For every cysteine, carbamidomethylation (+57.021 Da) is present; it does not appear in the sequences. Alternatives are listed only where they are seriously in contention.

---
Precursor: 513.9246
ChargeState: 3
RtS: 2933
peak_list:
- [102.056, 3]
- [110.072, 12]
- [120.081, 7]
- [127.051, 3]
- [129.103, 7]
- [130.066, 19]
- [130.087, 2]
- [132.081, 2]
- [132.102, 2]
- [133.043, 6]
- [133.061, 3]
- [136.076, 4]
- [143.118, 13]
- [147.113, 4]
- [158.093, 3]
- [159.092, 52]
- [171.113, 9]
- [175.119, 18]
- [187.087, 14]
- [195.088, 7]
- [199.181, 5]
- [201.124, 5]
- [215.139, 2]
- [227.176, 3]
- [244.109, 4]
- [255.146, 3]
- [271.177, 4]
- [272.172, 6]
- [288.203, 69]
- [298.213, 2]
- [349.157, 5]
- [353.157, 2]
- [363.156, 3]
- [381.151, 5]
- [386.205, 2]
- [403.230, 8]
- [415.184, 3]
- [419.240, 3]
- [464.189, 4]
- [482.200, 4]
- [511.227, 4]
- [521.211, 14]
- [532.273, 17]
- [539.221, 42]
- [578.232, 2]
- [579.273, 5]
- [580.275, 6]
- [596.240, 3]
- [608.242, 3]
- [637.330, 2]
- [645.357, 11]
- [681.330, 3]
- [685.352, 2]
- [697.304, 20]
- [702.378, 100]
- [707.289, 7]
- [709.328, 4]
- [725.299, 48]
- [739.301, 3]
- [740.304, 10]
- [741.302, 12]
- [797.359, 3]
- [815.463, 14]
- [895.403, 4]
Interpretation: HGGETGWIGLQ(+0.98)DLR
Est. probability: 99%
Chemical formula: C67H102N20O22 | Calculated monoisotopic mass: 1538.7478 Da | Precursor mass error: +2.7 ppm | Share of listed intensity explained: 76% | Observed mass: 1538.752 Da | Residues the ladder does not order: H1-G2, G3-E4
Ions assigned:
702.378: y6
288.203: y2
159.092: W immonium
725.299: b7
539.221: b6
697.304: a7
175.119: y1
532.273: y4
521.211: b6-H2O
815.463: y7
143.118: internal IG-CO
110.072: H immonium
645.357: y5
171.113: internal IG
403.230: y3
195.088: b2
707.289: b7-H2O
381.151: b4
895.403: b9
482.200: b5
244.109: internal GW
464.189: b5-H2O
511.227: a6
271.177: y2-NH3
363.156: b7^2
415.184: internal GLQ(+0.98)D
158.093: y1-NH3
102.056: E immonium
353.157: a4
685.352: y6-NH3
386.205: y3-NH3

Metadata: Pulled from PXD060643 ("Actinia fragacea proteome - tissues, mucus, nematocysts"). The sample was taken from Actinia fragacea. The sample: extract: SDT buffer protein extract, trypsin digest. The digest was prepared with trypsin. These are HCD spectra acquired on Q Exactive HF.